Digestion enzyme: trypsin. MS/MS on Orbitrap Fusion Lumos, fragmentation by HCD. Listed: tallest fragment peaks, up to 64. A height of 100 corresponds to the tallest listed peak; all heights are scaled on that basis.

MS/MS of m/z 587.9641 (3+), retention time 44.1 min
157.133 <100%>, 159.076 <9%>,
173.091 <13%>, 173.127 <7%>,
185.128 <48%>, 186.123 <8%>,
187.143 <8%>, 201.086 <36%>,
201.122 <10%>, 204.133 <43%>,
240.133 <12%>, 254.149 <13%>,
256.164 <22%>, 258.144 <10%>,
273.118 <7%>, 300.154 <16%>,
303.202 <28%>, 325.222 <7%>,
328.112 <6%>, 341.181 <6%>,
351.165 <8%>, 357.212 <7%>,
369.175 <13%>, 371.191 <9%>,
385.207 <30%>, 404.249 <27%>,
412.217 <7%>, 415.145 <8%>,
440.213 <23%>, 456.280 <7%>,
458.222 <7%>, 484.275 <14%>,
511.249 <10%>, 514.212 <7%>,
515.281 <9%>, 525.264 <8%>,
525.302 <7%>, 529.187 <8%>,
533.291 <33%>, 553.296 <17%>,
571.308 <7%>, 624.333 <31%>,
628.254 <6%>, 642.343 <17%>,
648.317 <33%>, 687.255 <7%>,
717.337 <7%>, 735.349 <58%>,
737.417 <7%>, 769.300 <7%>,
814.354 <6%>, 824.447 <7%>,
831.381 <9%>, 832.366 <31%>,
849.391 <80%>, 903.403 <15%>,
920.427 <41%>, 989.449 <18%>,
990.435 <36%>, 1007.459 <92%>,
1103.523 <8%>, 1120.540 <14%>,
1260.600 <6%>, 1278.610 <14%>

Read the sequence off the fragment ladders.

For precursor m/z 587.9641 and charge 3+: neutral mass 1760.870 Da.

Reading from the C-terminal end, the y series starts at water plus a proton (19.018):
y2 204.133: +185.115 = a gap that fits G + K (order open)
y3 303.202: +99.069 = V
y4 404.249: +101.047 = T
y5 533.291: +129.042 = E
y6 648.317: +115.026 = D
y7 735.349: +87.032 = S
y8 849.391: +114.042 = N
y9 920.427: +71.036 = A
y10 1007.459: +87.032 = S
y11 1120.540: +113.081 = L/I
y13 1278.610: +158.070 = a gap that fits A + S, or G + T (order open)
Spacing between the final y ion and MH+: 483.27 = unidentified residues

b ladder from the N-terminus, baseline proton = 1.007:
b2 185.128: +184.121 = a gap that fits A + L/I (order open)
b3 256.164: +71.036 = A
b4 385.207: +129.043 = perhaps E
b5 484.275: +99.068 = V
b7 642.343: +158.068 = a gap that fits A + S, or G + T (order open)

These steps get as far as [184.121]A[129.043]V[158.068]LSANSDETV[185.115], leaving the gaps open. Each L may be isoleucine.

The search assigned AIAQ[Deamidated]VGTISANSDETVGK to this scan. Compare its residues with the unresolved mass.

184.121: AI, 184.121 by calculation
129.043: Q[Deamidated], 129.043 by calculation
158.068: GT, 158.069 by calculation
185.115: GK, 185.116 by calculation
Its calculated mass is 1760.879 Da, and the precursor gives 1760.870.

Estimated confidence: almost certain
Peak assignments: 204.133 y2; 303.202 y3; 404.249 y4; 533.291 y5; 648.317 y6; 735.349 y7; 849.391 y8; 920.427 y9; 1007.459 y10; 1120.540 y11; 1278.610 y13; 185.128 b2; 256.164 b3; 385.207 b4; 484.275 b5; 642.343 b7; 186.123 y2-H2O; 515.281 y5-H2O; 258.144 y5-H2O^2; 717.337 y7-H2O; 831.381 y8-H2O; 832.366 y8-NH3; 903.403 y9-NH3; 989.449 y10-H2O; 990.435 y10-NH3; 1103.523 y11-NH3; 1260.600 y13-H2O; 624.333 b7-H2O; 737.417 b8-H2O; 824.447 b9-H2O; 157.133 a2; 357.212 a4; 456.280 a5; 159.076 internal GT; 173.091 internal AQ[Deamidated]-CO; 173.127 internal IS-CO; 201.086 internal AQ[Deamidated]; 201.122 internal IS; 273.118 internal SAN; 300.154 internal AQ[Deamidated]V